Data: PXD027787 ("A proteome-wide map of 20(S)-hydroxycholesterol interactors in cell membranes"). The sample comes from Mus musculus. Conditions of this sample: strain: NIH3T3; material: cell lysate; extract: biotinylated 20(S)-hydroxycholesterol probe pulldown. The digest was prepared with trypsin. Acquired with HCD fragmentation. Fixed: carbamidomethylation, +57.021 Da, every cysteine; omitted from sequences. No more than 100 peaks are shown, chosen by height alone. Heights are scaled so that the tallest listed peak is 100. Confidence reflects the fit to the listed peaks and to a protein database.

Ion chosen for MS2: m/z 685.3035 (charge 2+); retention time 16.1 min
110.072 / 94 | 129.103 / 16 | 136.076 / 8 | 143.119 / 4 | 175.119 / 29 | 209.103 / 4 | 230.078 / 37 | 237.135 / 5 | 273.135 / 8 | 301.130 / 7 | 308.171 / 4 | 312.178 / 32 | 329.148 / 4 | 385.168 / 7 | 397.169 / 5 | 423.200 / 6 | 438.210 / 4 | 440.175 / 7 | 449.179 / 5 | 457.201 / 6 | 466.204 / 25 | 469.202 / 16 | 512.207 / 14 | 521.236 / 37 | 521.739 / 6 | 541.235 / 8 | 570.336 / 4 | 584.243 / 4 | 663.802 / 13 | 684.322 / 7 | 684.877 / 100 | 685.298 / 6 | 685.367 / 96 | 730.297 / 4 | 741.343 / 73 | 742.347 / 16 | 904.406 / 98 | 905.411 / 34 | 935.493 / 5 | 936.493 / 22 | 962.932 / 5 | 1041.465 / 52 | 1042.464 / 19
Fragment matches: y(1)+ +R 175.12 | y(2)+ +H 312.18 | y(6)+ 741.34 | y(7)+ +Y 904.41 | y(8)+ +H 1041.47 | y(8)++ 521.24 | b(2)+ +[+43.0058]-DA 230.08 | b(3)+ +V 329.15 | b(4)+ +H 466.20 | a(4)+ 438.21 | int VH 237.14 | int HY-CO 273.14 | int HY 301.13 | int AVH 308.17 | imm H 110.07 | imm Y 136.08 | y(8)++ 13C 521.74 | y(6)+ 13C 742.35 | y(7)+ 13C 905.41 | y(8)+ 13C 1042.46
Potential peptides:
* [+43.0058]-DAVHYGGWEHR (prob. 75%)